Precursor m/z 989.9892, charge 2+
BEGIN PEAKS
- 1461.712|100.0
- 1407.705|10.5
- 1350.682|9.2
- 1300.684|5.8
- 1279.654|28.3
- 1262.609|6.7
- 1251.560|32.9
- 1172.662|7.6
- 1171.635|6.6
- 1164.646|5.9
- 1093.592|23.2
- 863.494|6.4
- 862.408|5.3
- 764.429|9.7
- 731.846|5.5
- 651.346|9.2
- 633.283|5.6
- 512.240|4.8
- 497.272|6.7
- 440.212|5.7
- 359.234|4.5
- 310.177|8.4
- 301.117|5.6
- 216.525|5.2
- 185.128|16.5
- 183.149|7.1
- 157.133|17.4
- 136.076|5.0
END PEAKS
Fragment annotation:
m/z 310.177: y2 +YK
m/z 651.346: y5 +NNI
m/z 764.429: y6 +I
m/z 863.494: y7 +V
m/z 1093.592: y9 +TE
m/z 1279.654: y11 +N[+0.9840]A
m/z 1350.682: y12 +A
m/z 1407.705: y13 +G
m/z 862.408: y16++ +DNS
m/z 185.128: b2 +AL
m/z 1262.609: y11-NH3
m/z 157.133: a2
m/z 301.117: ADN internal
m/z 136.076: Y immonium
Proposed peptide: ALADNSGAN[+0.9840]ATEVINNIYK - 0.95
Elemental formula: C84H135N23O32; Monoisotopic mass: 1977.9643 Da; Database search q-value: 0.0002; From protein: T-complex protein 1 subunit theta (LOC113498305, A0A7E5W0E1); Stretches of unproven order: A1-L2, D4-S6, N9-A10, T11-E12, N15-I17, Y18-K19

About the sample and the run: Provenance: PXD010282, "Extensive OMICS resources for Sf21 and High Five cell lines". Species in the dataset: Spodoptera frugiperda and Trichoplusia ni. Sample conditions: strain: High Five; material: cells; extract: tryptic peptides, high pH reversed-phase prefractionated; method: MaxQuant Andromeda peak list, HCD FTMS. The proteins underwent trypsin digestion. Peaks come from MaxQuant's processed lists, in which most multiply charged fragments are given as 1+.